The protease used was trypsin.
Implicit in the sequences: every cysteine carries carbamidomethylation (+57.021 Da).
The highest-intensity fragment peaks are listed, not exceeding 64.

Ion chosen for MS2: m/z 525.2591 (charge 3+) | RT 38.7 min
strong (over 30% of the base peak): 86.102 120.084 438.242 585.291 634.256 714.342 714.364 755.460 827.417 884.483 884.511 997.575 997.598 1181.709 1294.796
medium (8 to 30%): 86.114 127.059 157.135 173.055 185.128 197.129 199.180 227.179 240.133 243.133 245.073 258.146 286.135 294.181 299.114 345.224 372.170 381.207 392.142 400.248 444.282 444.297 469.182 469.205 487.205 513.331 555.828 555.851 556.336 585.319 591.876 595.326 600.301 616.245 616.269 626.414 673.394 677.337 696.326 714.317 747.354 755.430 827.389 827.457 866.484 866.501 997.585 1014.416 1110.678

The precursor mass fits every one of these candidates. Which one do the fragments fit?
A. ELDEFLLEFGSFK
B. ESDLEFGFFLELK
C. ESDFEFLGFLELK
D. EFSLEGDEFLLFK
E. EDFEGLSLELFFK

A; ELDEFLLEFGSFK.

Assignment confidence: 0.99
Ions assigned:
- 120.08: imm F
- 243.13: b(2)+
- 294.18: y(2)+
- 381.21: y(3)+
- 392.14: internal DEF
- 438.24: y(4)+
- 487.21: b(4)+
- 600.30: y(10)-NH3++
- 616.27: b(5)-H2O+
- 696.33: y(6)-H2O+
- 714.34: y(6)+
- 714.36: y(12)-NH3++
- 747.35: b(6)+
- 827.42: y(7)+